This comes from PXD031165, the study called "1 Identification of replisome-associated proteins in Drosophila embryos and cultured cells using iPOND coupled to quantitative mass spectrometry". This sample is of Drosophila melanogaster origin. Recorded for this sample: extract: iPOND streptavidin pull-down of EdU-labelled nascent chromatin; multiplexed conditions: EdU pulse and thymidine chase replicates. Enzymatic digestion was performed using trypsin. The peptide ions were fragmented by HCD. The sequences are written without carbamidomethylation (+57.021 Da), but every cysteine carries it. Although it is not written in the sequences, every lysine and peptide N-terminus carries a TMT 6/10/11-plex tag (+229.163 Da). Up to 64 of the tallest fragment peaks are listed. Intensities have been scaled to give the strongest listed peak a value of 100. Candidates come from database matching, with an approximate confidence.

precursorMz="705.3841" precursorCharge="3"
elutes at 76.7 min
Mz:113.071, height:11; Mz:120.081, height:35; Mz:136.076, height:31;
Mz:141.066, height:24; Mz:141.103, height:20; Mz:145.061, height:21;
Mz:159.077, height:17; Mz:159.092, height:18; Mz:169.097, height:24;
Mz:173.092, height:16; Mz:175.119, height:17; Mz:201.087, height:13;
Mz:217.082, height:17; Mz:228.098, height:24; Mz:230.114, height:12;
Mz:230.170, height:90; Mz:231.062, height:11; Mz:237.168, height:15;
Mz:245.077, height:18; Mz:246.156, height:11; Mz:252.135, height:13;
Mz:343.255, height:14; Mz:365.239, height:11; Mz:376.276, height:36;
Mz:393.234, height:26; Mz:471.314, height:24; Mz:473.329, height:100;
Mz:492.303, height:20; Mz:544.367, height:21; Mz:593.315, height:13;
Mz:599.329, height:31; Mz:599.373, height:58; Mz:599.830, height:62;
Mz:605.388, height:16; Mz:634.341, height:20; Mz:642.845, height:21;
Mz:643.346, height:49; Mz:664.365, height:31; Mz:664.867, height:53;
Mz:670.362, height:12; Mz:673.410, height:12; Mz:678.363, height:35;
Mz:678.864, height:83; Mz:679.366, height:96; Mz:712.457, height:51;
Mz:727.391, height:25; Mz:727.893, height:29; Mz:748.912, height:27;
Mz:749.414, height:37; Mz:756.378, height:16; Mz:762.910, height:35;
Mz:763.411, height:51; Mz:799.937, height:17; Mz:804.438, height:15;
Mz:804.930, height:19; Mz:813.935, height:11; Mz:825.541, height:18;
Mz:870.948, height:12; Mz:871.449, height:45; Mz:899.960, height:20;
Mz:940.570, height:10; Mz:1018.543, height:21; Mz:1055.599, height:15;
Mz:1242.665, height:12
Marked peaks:
230.17  intact tag
237.17  y2^2
343.26  b1
376.28  y1
471.31  b2
473.33  y2
544.37  y3
599.37  b3
673.41  y4
712.46  b4
825.54  b5
940.57  b6
1055.60  b7
Call: IQQILDDADEAEAPK
Estimated probability: 99%
Alternative assignments: none found
Molecular formula: C86[13C]8H154N20[15N]2O32; Monoisotopic mass: 2113.1309 Da; Share of listed intensity explained: 26%; Backbone bonds with an ion: 11 of 14; Stretches of unproven order: A8-A11